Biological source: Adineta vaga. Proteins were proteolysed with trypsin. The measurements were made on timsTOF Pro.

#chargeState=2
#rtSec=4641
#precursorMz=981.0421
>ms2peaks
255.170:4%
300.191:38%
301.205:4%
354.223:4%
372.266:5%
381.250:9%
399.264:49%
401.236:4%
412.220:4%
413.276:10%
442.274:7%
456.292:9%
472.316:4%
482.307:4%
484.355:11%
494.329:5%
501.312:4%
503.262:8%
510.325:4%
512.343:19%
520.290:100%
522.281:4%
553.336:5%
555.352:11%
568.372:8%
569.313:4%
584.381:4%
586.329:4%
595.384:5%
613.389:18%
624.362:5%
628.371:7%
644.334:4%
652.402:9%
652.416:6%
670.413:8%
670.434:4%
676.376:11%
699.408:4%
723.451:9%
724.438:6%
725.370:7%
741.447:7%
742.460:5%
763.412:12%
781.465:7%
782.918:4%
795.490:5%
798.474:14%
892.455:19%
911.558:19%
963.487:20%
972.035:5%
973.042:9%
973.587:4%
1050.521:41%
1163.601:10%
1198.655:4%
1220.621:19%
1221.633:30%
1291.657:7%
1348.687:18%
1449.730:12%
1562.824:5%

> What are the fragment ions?
- y4, 520.290
- y6, 676.376
- y7, 763.412
- y8, 892.455
- y9, 963.487
- y10, 1050.521
- y11, 1163.601
- y12, 1220.621
- y13, 1291.657
- y14, 1348.687
- y15, 1449.730
- y15^2, 725.370
- y16, 1562.824
- b3, 300.191
- b4, 399.264
- b5, 512.343
- b6, 613.389
- b7, 670.413
- b8, 741.447
- b9, 798.474
- b10, 911.558
- b13, 1198.655
- y4-NH3, 503.262
- b4-H2O, 381.250
- b5-H2O, 494.329
- b6-H2O, 595.384
- b7-H2O, 652.402
- b8-H2O, 723.451
- precursor-H2O^2, 972.035

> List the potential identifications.
SVLVLTGAGISAESGVPTFR
Match confidence: 99%

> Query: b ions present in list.
b3, b4, b5, b6, b7, b8, b9, b10 and b13.